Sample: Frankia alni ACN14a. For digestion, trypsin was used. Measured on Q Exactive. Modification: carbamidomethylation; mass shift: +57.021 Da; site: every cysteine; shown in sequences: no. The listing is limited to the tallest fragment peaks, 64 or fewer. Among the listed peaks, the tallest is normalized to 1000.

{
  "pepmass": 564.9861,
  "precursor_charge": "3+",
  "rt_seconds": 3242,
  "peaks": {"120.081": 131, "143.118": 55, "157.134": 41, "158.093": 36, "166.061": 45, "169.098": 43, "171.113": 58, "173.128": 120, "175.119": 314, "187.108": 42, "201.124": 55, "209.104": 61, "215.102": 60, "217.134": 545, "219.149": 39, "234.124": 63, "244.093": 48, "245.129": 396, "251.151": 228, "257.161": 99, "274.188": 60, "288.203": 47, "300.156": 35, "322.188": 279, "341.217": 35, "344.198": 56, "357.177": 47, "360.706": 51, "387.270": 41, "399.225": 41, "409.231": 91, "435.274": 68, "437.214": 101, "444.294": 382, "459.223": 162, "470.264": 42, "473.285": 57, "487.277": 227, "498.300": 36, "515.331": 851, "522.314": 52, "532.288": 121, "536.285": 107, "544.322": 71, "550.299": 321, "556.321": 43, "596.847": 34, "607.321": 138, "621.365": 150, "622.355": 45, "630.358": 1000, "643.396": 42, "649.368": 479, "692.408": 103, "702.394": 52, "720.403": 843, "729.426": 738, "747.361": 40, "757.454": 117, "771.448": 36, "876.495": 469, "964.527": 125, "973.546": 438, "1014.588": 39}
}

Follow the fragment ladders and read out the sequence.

The precursor ion at m/z 564.9861 carries charge 3+, so its neutral mass is 1691.936 Da.

y ions read from the C-terminal end; the starting point is water plus a proton (19.018):
y1 175.119: +156.101 = R
y2 274.188: +99.069 = V
y3 387.270: +113.082 = L/I
y4 444.294: +57.024 = G
y5 515.331: +71.037 = A
y6 630.358: +115.027 = D
y7 729.426: +99.068 = V
y8 876.495: +147.069 = F
y9 973.546: +97.051 = P
Subtract the last y ion from the whole peptide (MH+): 719.40 = a stretch that the mass alone does not identify

Start at 1.007 (a proton) and follow the b series from the N-terminus:
b2 251.151: +250.144 = possibly H + L/I (order not shown)
b3 322.188: +71.037 = A
b4 435.274: +113.086 = L/I
b5 550.299: +115.025 = D
b6 649.368: +99.069 = V
b7 720.403: +71.035 = A
b9 964.527: +244.124 = possibly F + P, or L/I + M (order not shown)

Sequence with mass gaps: [gap 250.144]ALDVAPFVDAGLVR. Mass does not tell L from I, so L stands for either.

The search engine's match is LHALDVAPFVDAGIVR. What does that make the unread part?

250.144 = LH (calculated 250.143)
The peptide's calculated mass is 1691.936 Da.

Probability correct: 0.99
Ion assignments: 175.12 = y1+, 274.19 = y2+, 387.27 = y3+, 444.29 = y4+, 515.33 = y5+, 630.36 = y6+, 729.43 = y7+, 876.50 = y8+, 973.55 = y9+, 487.28 = y9++, 251.15 = b2+, 322.19 = b3+, 435.27 = b4+, 550.30 = b5+, 649.37 = b6+, 720.40 = b7+, 360.71 = b7++, 409.23 = b8++, 964.53 = b9+, 158.09 = y1-NH3+, 257.16 = y2-NH3+, 498.30 = y5-NH3+, 532.29 = b5-H2O+, 702.39 = b7-H2O+, 692.41 = a7+, 143.12 = int(VA-CO), 169.10 = int(AP), 171.11 = int(VA), 187.11 = int(DV-CO), 209.10 = int(HA), 215.10 = int(DV), 217.13 = int(PF-CO), 244.09 = int(DAG), 245.13 = int(PF), 300.16 = int(ALD), 341.22 = int(AGIV), 344.20 = int(PFV), 357.18 = int(DAGI), 399.23 = int(ALDV), 437.21 = int(HALD), 459.22 = int(PFVD), 120.08 = imm F